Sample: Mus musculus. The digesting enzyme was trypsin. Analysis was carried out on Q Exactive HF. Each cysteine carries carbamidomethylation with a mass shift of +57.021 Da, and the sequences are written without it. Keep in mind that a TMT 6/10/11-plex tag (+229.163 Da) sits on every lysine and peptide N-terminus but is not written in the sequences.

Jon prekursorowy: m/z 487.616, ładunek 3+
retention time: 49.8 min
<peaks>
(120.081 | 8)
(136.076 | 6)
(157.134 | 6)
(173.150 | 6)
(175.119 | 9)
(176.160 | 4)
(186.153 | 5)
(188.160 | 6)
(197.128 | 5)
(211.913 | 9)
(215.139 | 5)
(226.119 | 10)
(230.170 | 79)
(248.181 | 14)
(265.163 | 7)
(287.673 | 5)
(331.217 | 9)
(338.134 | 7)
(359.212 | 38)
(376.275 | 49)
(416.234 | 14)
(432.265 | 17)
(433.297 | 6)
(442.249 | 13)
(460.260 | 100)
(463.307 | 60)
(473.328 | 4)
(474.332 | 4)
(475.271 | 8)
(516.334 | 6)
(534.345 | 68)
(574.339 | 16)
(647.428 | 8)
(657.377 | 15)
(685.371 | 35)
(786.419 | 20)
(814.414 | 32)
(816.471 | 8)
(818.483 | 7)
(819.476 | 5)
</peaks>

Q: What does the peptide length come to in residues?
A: The peptide is 9 residues long.

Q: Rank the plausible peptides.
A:
  ETPQEIASK - very strong

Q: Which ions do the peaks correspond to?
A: 226.119 is int PQ, 230.170 is tag ion, 331.217 is a1, 359.212 is b1, 376.275 is y1, 432.265 is a2, 442.249 is b2-H2O, 460.260 is b2, 463.307 is y2, 516.334 is y3-H2O, 534.345 is y3, 647.428 is y4, 657.377 is a4, 685.371 is b4, 786.419 is a5, 814.414 is b5

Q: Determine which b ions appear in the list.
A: b1, b2, b4 and b5.

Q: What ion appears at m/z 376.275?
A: That peak, m/z 376.275, is y1: the last residue (K), charge 1+.

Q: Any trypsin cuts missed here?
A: Zero.